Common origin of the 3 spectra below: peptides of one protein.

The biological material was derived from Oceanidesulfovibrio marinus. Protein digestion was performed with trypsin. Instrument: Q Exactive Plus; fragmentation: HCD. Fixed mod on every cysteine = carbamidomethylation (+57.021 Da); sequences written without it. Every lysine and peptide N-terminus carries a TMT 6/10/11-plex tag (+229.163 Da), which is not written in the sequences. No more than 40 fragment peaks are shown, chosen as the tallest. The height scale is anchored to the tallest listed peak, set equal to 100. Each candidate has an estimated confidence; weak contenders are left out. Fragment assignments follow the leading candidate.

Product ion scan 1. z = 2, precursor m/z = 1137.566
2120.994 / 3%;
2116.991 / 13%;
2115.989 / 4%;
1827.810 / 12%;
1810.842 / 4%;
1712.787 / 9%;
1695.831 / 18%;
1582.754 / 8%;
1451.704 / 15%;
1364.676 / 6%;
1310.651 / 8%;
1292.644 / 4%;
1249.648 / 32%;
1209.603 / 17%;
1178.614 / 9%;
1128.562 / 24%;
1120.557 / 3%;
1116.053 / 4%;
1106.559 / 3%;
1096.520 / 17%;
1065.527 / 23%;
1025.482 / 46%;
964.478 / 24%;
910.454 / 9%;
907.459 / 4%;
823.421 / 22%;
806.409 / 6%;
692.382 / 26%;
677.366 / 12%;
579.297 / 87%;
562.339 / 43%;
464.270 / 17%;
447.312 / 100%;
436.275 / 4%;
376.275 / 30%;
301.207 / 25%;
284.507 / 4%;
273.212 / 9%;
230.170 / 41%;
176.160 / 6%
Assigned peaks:
- tag ion, 230.170
- a1, 273.212
- b1, 301.207
- y1, 376.275
- a2, 436.275
- y2, 447.312
- b2, 464.270
- y3, 562.339
- b3, 579.297
- y4, 677.366
- b4, 692.382
- y5, 806.409
- b5, 823.421
- y6, 907.459
- b6, 910.454
- y7, 964.478
- b7, 1025.482
- y8, 1065.527
- b8, 1096.520
- prec-H2O++, 1128.562
- y9, 1178.614
- b9, 1209.603
- y10, 1249.648
- b10-H2O, 1292.644
- b10, 1310.651
- y11, 1364.676
- y12, 1451.704
- y13, 1582.754
- y14, 1695.831
- b14, 1712.787
- y15, 1810.842
- b15, 1827.810
Potential peptides:
#1 AYDLMSDALTGTEDDAK, 0.99

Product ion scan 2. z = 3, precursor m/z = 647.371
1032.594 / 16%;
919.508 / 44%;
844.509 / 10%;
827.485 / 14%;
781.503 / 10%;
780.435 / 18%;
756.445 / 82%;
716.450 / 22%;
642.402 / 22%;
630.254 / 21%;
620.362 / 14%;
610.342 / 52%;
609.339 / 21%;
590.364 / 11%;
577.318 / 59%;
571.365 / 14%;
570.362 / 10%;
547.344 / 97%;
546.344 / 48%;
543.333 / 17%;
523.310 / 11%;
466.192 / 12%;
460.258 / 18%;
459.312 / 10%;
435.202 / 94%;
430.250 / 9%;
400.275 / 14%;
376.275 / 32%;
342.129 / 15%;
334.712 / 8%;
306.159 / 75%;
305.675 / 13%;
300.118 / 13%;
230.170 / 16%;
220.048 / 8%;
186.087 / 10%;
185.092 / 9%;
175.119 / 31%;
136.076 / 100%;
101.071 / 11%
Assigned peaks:
- imm. Q, 101.071
- imm. Y, 136.076
- tag ion, 230.170
- y3++, 305.675
- y1, 376.275
- y2-CH4SO, 459.312
- y2, 523.310
- b3, 543.333
- y3-CH4SO, 546.344
- y3, 610.342
- b4, 642.402
- y5-CH4SO, 716.450
- b5, 756.445
- y6-CH4SO, 844.509
- b6, 919.508
- b7, 1032.594
Potential peptides:
#1 LEAVNYLQGISM[Oxidation]K, 0.99

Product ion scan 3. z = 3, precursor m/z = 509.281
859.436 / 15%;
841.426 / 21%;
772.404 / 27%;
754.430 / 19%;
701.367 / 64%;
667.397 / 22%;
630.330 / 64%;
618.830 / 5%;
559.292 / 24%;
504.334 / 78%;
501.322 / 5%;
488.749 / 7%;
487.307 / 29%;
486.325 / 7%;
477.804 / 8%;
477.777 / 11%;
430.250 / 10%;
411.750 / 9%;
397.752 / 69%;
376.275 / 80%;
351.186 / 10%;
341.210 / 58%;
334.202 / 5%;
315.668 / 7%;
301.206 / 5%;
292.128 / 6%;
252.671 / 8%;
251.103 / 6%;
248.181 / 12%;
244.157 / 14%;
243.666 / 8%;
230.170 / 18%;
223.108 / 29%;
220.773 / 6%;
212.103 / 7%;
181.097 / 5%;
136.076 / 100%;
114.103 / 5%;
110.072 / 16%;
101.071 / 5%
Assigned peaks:
- imm. Q, 101.071
- imm. Y, 136.076
- int(SY-CO), 223.108
- tag ion, 230.170
- y2-NH3++, 244.157
- int(SY), 251.103
- y2++, 252.671
- int(YQ), 292.128
- b1, 301.206
- y3++, 334.202
- y1, 376.275
- b2, 430.250
- y2-H2O, 486.325
- y2-NH3, 487.307
- y2, 504.334
- b3, 559.292
- b4, 630.330
- y3, 667.397
- b5, 701.367
- y4, 754.430
- b6, 772.404
- b7-H2O, 841.426
- b7, 859.436
Potential peptides:
#1 AEEAAASYQK, 0.99

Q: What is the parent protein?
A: PEP-CTERM system TPR-repeat protein PrsT (prsT, A0A6P1ZFK3).

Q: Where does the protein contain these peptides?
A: AYDLMSDALTGTEDDAK (529-545), LEAVNYLQGISMK (704-716), AEEAAASYQK (794-803).

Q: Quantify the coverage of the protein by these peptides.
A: The peptides include 40 of the 966 residues of the protein (4%).